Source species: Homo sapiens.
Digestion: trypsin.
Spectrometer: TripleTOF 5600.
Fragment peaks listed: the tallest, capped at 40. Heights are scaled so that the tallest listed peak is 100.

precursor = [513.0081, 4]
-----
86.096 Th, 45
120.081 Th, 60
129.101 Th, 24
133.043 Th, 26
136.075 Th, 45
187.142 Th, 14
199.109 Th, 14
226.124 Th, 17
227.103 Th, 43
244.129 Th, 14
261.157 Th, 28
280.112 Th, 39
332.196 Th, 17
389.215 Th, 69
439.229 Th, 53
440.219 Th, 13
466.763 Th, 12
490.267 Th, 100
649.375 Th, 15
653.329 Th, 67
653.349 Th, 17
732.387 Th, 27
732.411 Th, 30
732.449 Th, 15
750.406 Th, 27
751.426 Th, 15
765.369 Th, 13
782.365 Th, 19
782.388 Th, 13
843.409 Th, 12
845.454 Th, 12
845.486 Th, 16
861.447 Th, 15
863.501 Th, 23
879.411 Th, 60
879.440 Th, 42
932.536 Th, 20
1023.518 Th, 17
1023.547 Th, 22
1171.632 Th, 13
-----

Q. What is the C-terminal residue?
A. K, lysine.

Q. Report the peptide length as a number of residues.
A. Peptide length = 18 residues.

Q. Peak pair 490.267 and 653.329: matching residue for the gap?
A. The match is tyrosine (Y): gap 163.062, residue mass 163.063.

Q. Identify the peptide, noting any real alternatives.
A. ITHSPLTIC[Carbamidomethyl]FPEYTGANK, 99%

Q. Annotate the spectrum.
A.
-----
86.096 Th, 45 imm. L/I
120.081 Th, 60 imm. F
129.101 Th, 24 y1-H2O
133.043 Th, 26 imm. C(cam)
136.075 Th, 45 imm. Y
187.142 Th, 14 a2
199.109 Th, 14 internal-PE-CO
226.124 Th, 17 none
227.103 Th, 43 internal-PE
244.129 Th, 14 y2-NH3
261.157 Th, 28 y2
280.112 Th, 39 none
332.196 Th, 17 y3
389.215 Th, 69 y4
439.229 Th, 53 b4
440.219 Th, 13 y8^2
466.763 Th, 12 none
490.267 Th, 100 y5
649.375 Th, 15 b6
653.329 Th, 67 y6
653.349 Th, 17 none
732.387 Th, 27 none
732.411 Th, 30 b7-H2O
732.449 Th, 15 none
750.406 Th, 27 b7
751.426 Th, 15 none
765.369 Th, 13 none
782.365 Th, 19 y7
782.388 Th, 13 none
843.409 Th, 12 none
845.454 Th, 12 none
845.486 Th, 16 b8-H2O
861.447 Th, 15 none
863.501 Th, 23 b8
879.411 Th, 60 y8
879.440 Th, 42 none
932.536 Th, 20 none
1023.518 Th, 17 b9
1023.547 Th, 22 none
1171.632 Th, 13 none
-----

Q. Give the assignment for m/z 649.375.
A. Ion: b6. m/z: 649.375. Corresponds to the first 6 residues (ITHSPL), charge 1+.

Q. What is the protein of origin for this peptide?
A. Guanine nucleotide-binding protein G(i) subunit alpha-2 (GNAI2, P04899), residues 279 to 296.